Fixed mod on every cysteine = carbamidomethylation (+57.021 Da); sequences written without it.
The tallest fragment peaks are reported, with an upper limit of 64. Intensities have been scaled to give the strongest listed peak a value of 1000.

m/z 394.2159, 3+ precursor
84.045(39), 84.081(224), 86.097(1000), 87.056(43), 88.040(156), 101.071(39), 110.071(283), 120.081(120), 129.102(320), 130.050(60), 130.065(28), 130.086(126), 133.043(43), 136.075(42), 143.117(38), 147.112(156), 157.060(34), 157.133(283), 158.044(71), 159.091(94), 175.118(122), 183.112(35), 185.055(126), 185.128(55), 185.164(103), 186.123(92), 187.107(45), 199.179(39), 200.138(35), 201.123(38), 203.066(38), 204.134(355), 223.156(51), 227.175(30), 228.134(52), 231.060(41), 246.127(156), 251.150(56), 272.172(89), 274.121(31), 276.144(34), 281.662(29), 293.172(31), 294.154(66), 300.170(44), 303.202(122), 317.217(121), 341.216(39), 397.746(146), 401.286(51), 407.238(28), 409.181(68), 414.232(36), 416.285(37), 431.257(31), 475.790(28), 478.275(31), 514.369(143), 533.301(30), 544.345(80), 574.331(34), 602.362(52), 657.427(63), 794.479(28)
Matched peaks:
147.112: y1
204.134: y2
317.217: y3
431.257: y4
544.345: y5
657.427: y6
794.479: y7
397.746: y7²⁺
475.790: y9²⁺
533.301: y10²⁺
231.060: b2
129.102: y1-H2O
130.086: y1-NH3
186.123: y2-H2O
187.107: y2-NH3
414.232: y4-NH3
88.040: a1
203.066: a2
199.179: int(IL-CO)
200.138: int(LN-CO)
223.156: int(HI-CO)
227.175: int(IL)
228.134: int(LN)
251.150: int(HI)
294.154: int(GVH)
341.216: int(ILN)
407.238: int(GVHI)
409.181: int(DGVH)
478.275: int(HILN)
84.081: immonium K-NH3
86.097: immonium L/I
87.056: immonium N
110.071: immonium H
Peptide candidates:
* N[Deamidated]DGVHILNIGK (confidence 0.99)
Chemical formula: C51H85N15O17
Error: +0.9 ppm
Share of listed intensity explained: 64%
Bond coverage: 9 of 10
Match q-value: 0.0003
Taxon: Phaeodactylum tricornutum
Precursor neutral mass: 1179.626 Da

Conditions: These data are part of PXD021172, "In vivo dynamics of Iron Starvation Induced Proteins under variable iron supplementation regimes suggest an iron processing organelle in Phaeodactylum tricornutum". The sample analysed here came from Phaeodactylum tricornutum. Sample details: material: cells. Enzyme: trypsin. Instrument for these spectra: Q Exactive Plus.